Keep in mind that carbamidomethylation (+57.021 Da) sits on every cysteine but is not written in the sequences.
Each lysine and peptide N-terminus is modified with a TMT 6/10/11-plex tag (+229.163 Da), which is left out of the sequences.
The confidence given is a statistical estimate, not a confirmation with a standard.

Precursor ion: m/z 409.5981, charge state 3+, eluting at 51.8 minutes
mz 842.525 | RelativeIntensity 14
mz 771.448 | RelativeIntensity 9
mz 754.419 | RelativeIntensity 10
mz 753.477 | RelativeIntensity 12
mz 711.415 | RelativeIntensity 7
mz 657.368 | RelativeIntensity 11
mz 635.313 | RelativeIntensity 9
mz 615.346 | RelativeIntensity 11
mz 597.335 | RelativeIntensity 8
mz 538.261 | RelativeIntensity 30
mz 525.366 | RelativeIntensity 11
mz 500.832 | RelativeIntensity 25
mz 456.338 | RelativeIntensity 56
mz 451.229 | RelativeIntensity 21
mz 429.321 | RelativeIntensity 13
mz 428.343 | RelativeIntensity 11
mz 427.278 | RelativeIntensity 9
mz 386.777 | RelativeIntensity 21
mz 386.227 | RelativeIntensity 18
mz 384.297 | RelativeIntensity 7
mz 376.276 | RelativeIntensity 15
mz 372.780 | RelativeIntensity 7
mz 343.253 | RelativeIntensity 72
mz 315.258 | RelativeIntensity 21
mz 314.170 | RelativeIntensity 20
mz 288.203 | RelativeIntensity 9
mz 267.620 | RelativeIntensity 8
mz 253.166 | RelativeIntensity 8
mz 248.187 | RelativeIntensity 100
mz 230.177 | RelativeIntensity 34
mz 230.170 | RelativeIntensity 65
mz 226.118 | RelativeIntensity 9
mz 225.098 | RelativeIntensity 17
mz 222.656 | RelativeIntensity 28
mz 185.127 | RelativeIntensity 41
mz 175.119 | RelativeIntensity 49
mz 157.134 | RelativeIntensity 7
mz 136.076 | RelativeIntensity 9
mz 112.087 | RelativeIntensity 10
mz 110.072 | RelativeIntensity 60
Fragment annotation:
y1 +R: 175.119
y3^2 +LR: 222.656
y6 +PTE: 771.448
y6^2: 386.227
b1 +L: 343.253
b2 +I: 456.338
y3-NH3: 427.278
y5-NH3: 657.368
y6-NH3: 754.419
a1: 315.258
a2: 428.343
internal PTELR: 597.335
imm. R-NH3: 112.087
intact tag: 230.170
Putative peptide: LIPTELRR
Chance of being right: 99%
Other candidates: none found
PTMs: only the fixed ones
Molecular formula: C52[13C]4H100N15[15N]O14
Theoretical neutral mass: 1225.7709 Da
Precursor error: +1.2 ppm
Share of listed intensity explained: 42%
Bonds covered: 4 of 7
Taxon: Homo sapiens
Order not fixed by the main ion series: P3-E5, L6-R7

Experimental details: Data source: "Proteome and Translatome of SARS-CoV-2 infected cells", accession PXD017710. Material from Homo sapiens was analysed. The sample: run type: fraction series; material: cells; fraction: 6. Digestion of the proteins employed trypsin. Instrument and fragmentation method: Q Exactive HF, HCD.